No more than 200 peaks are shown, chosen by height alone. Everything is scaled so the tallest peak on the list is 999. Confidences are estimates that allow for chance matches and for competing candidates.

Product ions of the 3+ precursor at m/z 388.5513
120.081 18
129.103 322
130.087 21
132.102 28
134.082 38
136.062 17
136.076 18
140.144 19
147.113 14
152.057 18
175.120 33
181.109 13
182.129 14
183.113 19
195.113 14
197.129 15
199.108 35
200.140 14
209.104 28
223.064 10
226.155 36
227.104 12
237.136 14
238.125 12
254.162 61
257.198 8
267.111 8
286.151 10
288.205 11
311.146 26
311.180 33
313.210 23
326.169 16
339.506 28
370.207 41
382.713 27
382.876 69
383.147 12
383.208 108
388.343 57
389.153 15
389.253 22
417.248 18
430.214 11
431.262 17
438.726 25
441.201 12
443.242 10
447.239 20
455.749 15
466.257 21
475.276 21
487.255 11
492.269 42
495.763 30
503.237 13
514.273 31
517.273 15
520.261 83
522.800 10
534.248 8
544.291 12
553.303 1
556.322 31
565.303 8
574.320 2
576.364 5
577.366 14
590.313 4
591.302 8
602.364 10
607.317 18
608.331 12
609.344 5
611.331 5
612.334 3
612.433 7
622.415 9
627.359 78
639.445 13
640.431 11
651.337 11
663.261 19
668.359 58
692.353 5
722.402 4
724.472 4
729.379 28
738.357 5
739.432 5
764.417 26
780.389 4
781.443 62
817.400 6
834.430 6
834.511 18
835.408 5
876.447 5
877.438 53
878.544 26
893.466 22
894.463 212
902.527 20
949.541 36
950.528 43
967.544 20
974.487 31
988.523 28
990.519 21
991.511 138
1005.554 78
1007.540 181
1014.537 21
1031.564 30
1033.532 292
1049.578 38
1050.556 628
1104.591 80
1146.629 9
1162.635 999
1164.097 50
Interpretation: RPEHARERL (high)
Modifications: none; Chemical formula: C48H82N20O14; Bond coverage: 8 of 8; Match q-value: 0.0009; Order not shown by the fragments: none
Peak identities: 132.10 [y1+] | 288.21 [y2+] | 417.25 [y3+] | 781.44 [y6+] | 455.75 [y7++] | 1007.54 [y8+] | 254.16 [b2+] | 383.21 [b3+] | 520.26 [b4+] | 591.30 [b5+] | 876.45 [b7+] | 438.73 [b7++] | 556.32 [y4-NH3+] | 627.36 [y5-NH3+] | 764.42 [y6-NH3+] | 382.71 [y6-NH3++] | 893.47 [y7-NH3+] | 447.24 [y7-NH3++] | 990.52 [y8-NH3+] | 495.76 [y8-NH3++] | 237.14 [b2-NH3+] | 503.24 [b4-NH3+] | 430.21 [b7-NH3++] | 1014.54 [b8-H2O+] | 492.27 [a4+] | 382.88 [parent-NH3+++]

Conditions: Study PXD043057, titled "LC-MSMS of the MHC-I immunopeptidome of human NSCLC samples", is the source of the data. Species of origin: Homo sapiens. Sample conditions: material: lung tumor tissue; clinical group: non-small cell lung carcinoma; extract: MHC class I immunoprecipitation (W6/32), eluted peptides. Keep in mind that nobody digested this sample with a protease before measuring it. Measured on orbitrap.